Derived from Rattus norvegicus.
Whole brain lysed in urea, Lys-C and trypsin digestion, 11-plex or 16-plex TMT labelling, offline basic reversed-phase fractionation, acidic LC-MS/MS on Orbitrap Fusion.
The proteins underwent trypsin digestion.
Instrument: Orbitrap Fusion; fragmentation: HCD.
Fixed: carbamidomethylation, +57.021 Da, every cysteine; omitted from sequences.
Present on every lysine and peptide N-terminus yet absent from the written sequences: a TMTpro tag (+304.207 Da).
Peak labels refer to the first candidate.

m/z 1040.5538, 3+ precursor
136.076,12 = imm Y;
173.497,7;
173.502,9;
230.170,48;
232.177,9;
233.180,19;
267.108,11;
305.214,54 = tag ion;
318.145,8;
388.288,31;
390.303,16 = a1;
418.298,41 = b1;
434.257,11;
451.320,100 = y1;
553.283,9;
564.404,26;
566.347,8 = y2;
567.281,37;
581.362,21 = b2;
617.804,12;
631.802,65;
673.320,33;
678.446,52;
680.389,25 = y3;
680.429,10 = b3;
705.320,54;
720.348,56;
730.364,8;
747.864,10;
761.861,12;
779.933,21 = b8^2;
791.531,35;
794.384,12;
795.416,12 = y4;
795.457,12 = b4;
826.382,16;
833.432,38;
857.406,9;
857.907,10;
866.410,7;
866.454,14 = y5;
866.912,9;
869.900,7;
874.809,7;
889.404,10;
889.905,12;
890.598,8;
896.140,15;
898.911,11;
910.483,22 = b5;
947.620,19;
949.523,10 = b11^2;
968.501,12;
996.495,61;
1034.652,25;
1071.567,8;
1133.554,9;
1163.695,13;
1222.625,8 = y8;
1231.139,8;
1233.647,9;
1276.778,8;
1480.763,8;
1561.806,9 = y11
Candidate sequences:
#1 LYVDDSEKPLEENLADNDK: secure
Molecular formula: C118[13C]21H222N26[15N]6O47 | Matched intensity: 30% | Backbone bonds with an ion: 12 of 18